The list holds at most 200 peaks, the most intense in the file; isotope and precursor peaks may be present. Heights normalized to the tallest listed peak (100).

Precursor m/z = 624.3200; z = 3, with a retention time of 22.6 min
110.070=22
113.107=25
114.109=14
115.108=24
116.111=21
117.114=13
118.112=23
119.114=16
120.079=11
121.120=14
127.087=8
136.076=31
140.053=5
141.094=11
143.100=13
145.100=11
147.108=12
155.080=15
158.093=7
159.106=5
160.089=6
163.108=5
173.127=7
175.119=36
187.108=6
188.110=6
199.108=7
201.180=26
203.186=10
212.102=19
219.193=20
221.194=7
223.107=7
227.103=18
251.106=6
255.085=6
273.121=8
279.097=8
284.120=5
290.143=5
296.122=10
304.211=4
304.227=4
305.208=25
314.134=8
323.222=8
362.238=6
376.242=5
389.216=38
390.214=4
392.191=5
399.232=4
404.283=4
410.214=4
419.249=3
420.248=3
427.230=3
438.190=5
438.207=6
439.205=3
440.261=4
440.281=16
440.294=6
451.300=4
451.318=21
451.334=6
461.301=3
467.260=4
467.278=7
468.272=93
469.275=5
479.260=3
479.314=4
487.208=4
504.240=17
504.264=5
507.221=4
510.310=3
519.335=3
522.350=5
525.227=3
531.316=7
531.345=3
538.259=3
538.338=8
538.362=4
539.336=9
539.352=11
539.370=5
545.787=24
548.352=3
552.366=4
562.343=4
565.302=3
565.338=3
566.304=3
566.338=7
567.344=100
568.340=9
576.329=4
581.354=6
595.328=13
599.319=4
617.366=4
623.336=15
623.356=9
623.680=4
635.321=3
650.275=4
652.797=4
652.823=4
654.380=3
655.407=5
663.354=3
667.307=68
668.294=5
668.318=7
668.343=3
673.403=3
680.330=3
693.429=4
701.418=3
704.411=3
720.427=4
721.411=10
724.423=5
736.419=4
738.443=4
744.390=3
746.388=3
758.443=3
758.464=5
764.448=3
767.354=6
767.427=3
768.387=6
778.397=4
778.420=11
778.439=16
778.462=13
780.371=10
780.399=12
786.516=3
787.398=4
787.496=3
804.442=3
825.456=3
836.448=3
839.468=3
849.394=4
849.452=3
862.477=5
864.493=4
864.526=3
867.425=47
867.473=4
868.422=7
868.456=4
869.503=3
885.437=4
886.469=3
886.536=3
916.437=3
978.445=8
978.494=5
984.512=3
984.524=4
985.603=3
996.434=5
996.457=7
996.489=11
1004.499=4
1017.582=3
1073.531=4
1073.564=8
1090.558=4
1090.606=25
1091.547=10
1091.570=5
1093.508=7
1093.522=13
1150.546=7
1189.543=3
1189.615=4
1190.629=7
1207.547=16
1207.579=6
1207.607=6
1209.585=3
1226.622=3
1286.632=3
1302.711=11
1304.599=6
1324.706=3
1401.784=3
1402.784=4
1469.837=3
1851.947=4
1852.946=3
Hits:
#1 [iTRAQ8plex]-YVPGGPESIYDVDR (confidence 0.99)
PTMs: an iTRAQ 8-plex tag on the N-terminus
Molecular formula: C77[13C]7H127N20[15N]O27
Error: -1.8 ppm
Backbone bonds with an ion: 13 of 13
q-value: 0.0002
Neutral mass: 1869.938 Da
Order not fixed by the main ion series: none
Marked peaks:
m/z 113.107: reporter ion
m/z 114.109: reporter ion
m/z 115.108: reporter ion
m/z 116.111: reporter ion
m/z 117.114: reporter ion
m/z 118.112: reporter ion
m/z 119.114: reporter ion
m/z 121.120: reporter ion
m/z 127.087: internal PG-CO
m/z 136.076: Imm-Y
m/z 155.080: internal PG
m/z 158.093: y1-NH3
m/z 175.119: y1
m/z 199.108: internal PE-CO
m/z 212.102: internal PGG
m/z 227.103: internal PE
m/z 273.121: y2-NH3
m/z 279.097: internal YD
m/z 290.143: y2
m/z 296.122: internal PES-H2O
m/z 314.134: internal PES
m/z 389.216: y3
m/z 440.281: a1
m/z 468.272: b1
m/z 469.275: b1 M+1
m/z 487.208: y4-NH3
m/z 504.240: y4
m/z 525.227: internal PGGPES
m/z 538.259: y9-H2O 2+
m/z 539.352: a2
m/z 567.344: b2
m/z 650.275: y5-NH3
m/z 652.797: y12 2+
m/z 667.307: y5
m/z 721.411: b4
m/z 778.439: b5
m/z 780.399: y6
m/z 849.394: y7-H2O
m/z 867.425: y7
m/z 868.422: y7 M+1
m/z 978.445: y8-H2O
m/z 996.457: y8
m/z 1073.564: b8-H2O
m/z 1091.570: b8
m/z 1093.522: y9
m/z 1150.546: y10
m/z 1189.543: y11-H2O
m/z 1207.547: y11
m/z 1304.599: y12

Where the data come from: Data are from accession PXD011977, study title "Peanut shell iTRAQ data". Sample species: Arachis hypogaea. Cleavage enzyme: trypsin. Spectra from TripleTOF 5600.